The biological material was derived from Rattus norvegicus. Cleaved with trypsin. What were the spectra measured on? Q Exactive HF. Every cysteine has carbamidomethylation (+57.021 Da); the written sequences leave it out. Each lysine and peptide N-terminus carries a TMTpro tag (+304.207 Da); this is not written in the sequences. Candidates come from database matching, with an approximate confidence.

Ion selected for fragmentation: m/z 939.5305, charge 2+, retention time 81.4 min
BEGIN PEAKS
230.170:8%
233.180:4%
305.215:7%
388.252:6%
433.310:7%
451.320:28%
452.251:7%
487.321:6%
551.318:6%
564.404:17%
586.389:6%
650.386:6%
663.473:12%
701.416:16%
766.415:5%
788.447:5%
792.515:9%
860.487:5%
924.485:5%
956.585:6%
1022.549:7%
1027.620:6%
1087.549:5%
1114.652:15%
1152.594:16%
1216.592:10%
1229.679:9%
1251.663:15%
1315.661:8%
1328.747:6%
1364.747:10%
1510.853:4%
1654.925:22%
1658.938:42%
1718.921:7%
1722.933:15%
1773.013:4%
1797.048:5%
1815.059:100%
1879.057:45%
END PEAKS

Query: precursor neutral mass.
The neutral mass is 1877.046 Da, from (m/z − 1.00728) × 2.

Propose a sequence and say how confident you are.
M[+15.9949]VVDSAYEVIK
Conf.: secure

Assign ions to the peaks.
whole tag at 305.215; y1-18 at 433.310; y1 at 451.320; b1 at 452.251; b2-64 at 487.321; b2 at 551.318; y2 at 564.404; b3-64 at 586.389; b3 at 650.386; y3 at 663.473; b4-64 at 701.416; b5-64 at 788.447; y4 at 792.515; b7-64 at 1022.549